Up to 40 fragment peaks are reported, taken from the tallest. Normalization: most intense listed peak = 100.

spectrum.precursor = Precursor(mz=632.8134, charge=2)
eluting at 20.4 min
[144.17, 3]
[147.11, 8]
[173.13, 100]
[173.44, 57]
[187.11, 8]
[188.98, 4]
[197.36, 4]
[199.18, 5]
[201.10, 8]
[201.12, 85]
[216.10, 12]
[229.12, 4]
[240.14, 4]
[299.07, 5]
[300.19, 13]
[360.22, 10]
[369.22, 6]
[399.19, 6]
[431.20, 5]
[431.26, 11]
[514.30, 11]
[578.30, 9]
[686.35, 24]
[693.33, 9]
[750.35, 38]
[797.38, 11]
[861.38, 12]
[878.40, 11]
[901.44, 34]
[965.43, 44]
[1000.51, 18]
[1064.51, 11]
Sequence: SLVSQGDM[Oxidation]ANVK, probability 99%
Molecular formula: C51H89N15O20S
Precursor mass error: -0.5 ppm
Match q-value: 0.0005
Species: Clostridioides difficile
Order not fixed by the main ion series: S1-L2, N10-V11
Fragment matches:
y1 147.11
a2 173.13
internal-VS 187.11
b2 201.12
internal-SQ 216.10
b3 300.19
y3 360.22
b4-H2O 369.22
y8-NH3(2+) 431.20
y4 431.26
y5-CH4SO 514.30
y5 578.30
y7-CH4SO 686.35
y6 693.33
y7 750.35
y8-NH3 861.38
y8 878.40
y9-CH4SO 901.44
y9 965.43
y10-CH4SO 1000.51
y10 1064.51

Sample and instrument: Species: Clostridioides difficile 630. The sample: strain: 630; material: cell lysate; extract: RNA-bait pull-down eluate (streptavidin beads). Enzyme used for proteolysis: trypsin. Mass spectrometer: Orbitrap Fusion. Fragmentation method: HCD.